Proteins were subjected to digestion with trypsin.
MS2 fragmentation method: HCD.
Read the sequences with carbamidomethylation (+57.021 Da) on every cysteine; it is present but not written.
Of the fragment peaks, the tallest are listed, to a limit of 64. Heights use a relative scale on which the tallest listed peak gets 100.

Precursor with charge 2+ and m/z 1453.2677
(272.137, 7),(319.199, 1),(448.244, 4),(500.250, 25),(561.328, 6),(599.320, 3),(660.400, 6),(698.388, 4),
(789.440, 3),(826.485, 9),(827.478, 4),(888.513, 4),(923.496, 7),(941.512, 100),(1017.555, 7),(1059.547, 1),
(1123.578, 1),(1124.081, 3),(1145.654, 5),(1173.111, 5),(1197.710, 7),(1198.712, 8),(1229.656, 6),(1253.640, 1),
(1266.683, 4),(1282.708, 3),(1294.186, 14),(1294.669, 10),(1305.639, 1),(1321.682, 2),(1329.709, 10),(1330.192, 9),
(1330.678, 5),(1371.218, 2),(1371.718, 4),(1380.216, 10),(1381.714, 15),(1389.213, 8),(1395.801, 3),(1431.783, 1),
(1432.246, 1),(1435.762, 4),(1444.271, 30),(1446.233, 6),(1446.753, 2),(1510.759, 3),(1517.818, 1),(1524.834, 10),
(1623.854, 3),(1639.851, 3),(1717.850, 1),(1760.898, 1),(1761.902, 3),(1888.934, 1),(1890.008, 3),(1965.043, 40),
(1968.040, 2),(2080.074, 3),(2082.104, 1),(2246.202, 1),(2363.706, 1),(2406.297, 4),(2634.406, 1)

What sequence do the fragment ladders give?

Taking the precursor at m/z 1453.2677 with its charge of 2+, we get a neutral mass of 2904.521 Da.

y ions: C-terminus first, starting mass water plus a proton (19.018):
y? 319.199: +300.181 = an unread stretch
y? 448.244: +129.045 = E
y? 561.328: +113.084 = L/I
y? 660.400: +99.072 = V
y? 789.440: +129.040 = E
y? 888.513: +99.073 = V
y? 1017.555: +129.042 = E
y? 1145.654: +128.099 = K
y? 1282.708: +137.054 = H
y? 1395.801: +113.093 = L/I
y? 1524.834: +129.033 = E
y? 1639.851: +115.017 = D
Between the last y ion and the whole peptide (MH+): 1265.68 = an unread stretch

The b series goes from the N-terminus, and its starting value is a proton (1.007):
b2 272.137: +271.130 = a mass that would fit D + R
b4 500.250: +228.113 = a mass that would fit D + L/I, or E + V, or M + P
b5 599.320: +99.070 = V
b6 698.388: +99.068 = V
b7 826.485: +128.097 = K
b8 941.512: +115.027 = D
b? 1266.683: +325.171 = an unread stretch
b? 1381.714: +115.031 = D
b? 1510.759: +129.045 = E
b? 1623.854: +113.095 = L/I
b? 1760.898: +137.044 = H

Together the steps give [271.130][228.113]VVKD[325.171]DELHKEVEVLE[300.181], with each open stretch written as its mass. L stands for leucine or isoleucine, which have the same mass.

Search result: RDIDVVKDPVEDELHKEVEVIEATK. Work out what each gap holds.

271.130 = RD (calculated 271.128)
228.113 = ID (calculated 228.111)
325.171 = PVE (calculated 325.164)
300.181 = ATK (calculated 300.180)
Calculated mass 2904.508 Da; observed 2904.521 Da.

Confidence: 99%
Peaks accounted for:
941.51  b8
1965.04  y17
1444.27  precursor-H2O++
500.25  b4
1381.71  b12
1294.19  b22++
1329.71  b23++
1524.83  y13
1380.22  b24++
826.49  b7
1017.56  y9
272.14  b2
923.50  b8-H2O
660.40  y6
1229.66  b21++
561.33  y5
1173.11  b20++
1145.65  y10
1266.68  b11
698.39  b6
1371.72  b24-NH3++
448.24  y4
2406.30  y21
888.51  y8
1282.71  y11
1639.85  y14
1623.85  b14
1510.76  b13
599.32  b5
1124.08  b19++ isotope
789.44  y7
2080.07  y18
1395.80  y12
1371.22  b24-H2O++
2634.41  y23
1123.58  b19++
1760.90  b15
319.20  y3